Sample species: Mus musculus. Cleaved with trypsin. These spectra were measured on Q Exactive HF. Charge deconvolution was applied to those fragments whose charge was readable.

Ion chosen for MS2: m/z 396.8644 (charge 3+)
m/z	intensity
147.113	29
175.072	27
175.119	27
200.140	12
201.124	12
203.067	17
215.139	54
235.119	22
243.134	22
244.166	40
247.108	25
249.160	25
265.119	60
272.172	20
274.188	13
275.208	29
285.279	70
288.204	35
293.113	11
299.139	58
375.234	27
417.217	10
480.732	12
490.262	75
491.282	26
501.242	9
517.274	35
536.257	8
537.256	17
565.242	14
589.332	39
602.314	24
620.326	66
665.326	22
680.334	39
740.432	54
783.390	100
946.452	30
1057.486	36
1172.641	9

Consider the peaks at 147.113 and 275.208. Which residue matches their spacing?
Between the peaks lies a gap of 128.095, matching lysine (K), for which the residue mass is 128.095.

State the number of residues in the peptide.
Peptide length = 9 residues.

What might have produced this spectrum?
LEYYESEKK, secure

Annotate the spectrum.
147.113: y1+; 275.208: y2+; 491.282: y4+; 620.326: y5+; 783.390: y6+; 946.452: y7+; 243.134: b2+; 602.314: y5-H2O+; 1057.486: y8-H2O+; 215.139: a2+

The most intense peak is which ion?
Identity of m/z 783.390: y6+ - the last 6 residues (YESEKK), charge 1+.

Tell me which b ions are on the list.
b2.

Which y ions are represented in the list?
y1, y2, y4, y5, y6 and y7.

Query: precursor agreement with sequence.
Calculation gives m/z 396.8643, hence an error of +0.3 ppm.